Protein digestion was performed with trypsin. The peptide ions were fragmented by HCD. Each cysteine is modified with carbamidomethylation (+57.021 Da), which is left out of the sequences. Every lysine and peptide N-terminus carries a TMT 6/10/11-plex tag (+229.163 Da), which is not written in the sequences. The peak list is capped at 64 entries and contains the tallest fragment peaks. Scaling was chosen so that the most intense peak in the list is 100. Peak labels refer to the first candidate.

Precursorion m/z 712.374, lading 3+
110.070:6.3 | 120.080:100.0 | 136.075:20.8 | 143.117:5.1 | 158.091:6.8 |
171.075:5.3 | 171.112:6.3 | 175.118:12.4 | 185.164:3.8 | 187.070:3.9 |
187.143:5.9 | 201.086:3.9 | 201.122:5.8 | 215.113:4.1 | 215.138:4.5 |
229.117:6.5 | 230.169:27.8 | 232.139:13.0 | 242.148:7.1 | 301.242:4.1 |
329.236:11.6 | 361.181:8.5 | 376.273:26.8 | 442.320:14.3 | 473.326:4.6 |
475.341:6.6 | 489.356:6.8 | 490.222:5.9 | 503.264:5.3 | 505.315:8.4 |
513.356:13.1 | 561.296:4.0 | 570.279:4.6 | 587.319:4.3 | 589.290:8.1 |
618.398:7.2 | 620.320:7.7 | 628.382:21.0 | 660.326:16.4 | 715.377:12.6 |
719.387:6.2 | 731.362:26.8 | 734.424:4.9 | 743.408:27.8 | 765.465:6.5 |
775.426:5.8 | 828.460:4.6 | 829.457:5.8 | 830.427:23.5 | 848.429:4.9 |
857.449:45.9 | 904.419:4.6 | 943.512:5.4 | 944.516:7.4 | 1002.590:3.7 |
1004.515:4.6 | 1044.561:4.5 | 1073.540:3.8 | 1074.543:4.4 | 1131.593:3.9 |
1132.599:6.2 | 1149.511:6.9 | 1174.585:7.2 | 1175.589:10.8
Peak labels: y1 = 175.118; y2 = 232.139; y3 = 361.181; y4 = 490.222; y5 = 589.290; y6 = 660.326; y7 = 731.362; y8 = 830.427; y9 = 943.512; y10 = 1044.561; y11 = 1131.593; b1 = 329.236; b2 = 442.320; b3 = 513.356; b4 = 628.382; b5 = 743.408; b6 = 857.449; b7 = 1004.515; y1-NH3 = 158.091; y2-NH3 = 215.113; b8-H2O = 1073.540; b9-H2O = 1174.585; a1 = 301.242; a6 = 829.457; VA-CO internal = 143.117; VA internal = 171.112; AD internal = 187.070; TI-CO internal = 187.143; VE-CO internal = 201.122; TI internal = 215.138; VE internal = 229.117; VAA internal = 242.148; imm F = 120.080; cleaved tag = 230.169; b8-H2O M+1 = 1074.543
What it could be: {"VLADDNFSTIVAAVEEGR": "confident"}
Modifications: only the fixed ones; Theoretical neutral mass: 2134.1109 Da; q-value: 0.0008; Stretches of unproven order: none